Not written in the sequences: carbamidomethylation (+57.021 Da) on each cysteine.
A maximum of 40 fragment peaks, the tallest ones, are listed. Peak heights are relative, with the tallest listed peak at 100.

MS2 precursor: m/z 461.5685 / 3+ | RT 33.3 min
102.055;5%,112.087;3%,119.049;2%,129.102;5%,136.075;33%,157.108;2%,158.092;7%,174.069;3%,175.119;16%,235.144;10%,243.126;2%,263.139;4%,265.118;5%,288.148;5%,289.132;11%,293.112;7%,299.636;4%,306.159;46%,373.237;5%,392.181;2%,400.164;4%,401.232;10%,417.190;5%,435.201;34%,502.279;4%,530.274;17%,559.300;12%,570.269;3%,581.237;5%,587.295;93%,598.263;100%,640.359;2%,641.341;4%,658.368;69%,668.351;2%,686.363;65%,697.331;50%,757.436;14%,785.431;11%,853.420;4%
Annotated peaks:
E immonium: 102.055
R-17 immonium: 112.087
Y immonium: 136.075
y1-18: 157.108
y1-17: 158.092
y1: 175.119
int. VY-28: 235.144
int. VY: 263.139
int. YE-28: 265.118
b2: 288.148
y2-17: 289.132
int. YE: 293.112
y4^2+: 299.636
y2: 306.159
a3: 373.237
int. VYE: 392.181
b3: 401.232
y3-18: 417.190
y3: 435.201
a4: 502.279
b4: 530.274
a5: 559.300
b5-17: 570.269
y4-17: 581.237
b5: 587.295
y4: 598.263
a6: 658.368
b6-18: 668.351
b6: 686.363
y5: 697.331
a7: 757.436
b7: 785.431
y7: 853.420
Assignment: RMIEGVVYEMR, 0.99
Formula: C59H99N17O17S2
Explained intensity: 97%
Bond coverage: 9 of 10
Organism: Homo sapiens
Precursor neutral mass: 1381.684 Da
Stretches of unproven order: R1-M2

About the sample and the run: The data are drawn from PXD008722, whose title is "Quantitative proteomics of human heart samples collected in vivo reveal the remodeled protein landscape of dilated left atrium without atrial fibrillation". Sample from Homo sapiens. Sample conditions: material: right atrium biopsy; clinical group: mitral valve regurgitation; fraction: 2. The protein sample was treated with trypsin for digestion. Tandem mass spectra were obtained on Q Exactive by means of HCD fragmentation.